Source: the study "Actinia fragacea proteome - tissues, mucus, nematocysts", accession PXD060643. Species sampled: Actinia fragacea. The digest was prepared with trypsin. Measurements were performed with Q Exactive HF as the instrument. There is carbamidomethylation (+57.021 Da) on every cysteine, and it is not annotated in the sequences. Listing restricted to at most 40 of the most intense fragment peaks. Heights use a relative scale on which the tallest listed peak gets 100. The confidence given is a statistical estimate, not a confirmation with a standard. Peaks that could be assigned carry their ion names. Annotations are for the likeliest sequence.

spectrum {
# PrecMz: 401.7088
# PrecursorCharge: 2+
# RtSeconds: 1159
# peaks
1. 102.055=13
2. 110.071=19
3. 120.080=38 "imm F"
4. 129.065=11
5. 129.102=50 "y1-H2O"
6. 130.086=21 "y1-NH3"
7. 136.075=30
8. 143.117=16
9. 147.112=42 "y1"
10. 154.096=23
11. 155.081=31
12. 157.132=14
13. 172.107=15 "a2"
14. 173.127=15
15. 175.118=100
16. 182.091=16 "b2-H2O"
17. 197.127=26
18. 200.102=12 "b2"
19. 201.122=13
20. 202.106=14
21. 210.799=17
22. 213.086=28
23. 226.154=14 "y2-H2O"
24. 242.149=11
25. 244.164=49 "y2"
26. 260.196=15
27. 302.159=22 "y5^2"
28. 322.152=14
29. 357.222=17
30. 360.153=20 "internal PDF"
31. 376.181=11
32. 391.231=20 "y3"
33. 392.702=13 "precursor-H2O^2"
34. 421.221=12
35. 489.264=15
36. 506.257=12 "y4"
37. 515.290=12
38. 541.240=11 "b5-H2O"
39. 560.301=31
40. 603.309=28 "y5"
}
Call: QAPDFPK (prob. 98%)
PTMs: none | Chemical formula: C37H55N9O11 | Theoretical neutral mass: 801.4021 Da | Mass error: +1.2 ppm | Explained intensity: 43% | Cleavages seen: 5 of 6 | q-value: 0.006 | Protein match: Uncharacterized protein LOC116290232 (LOC116290232, A0A6P8H9G2) | Location: 97-103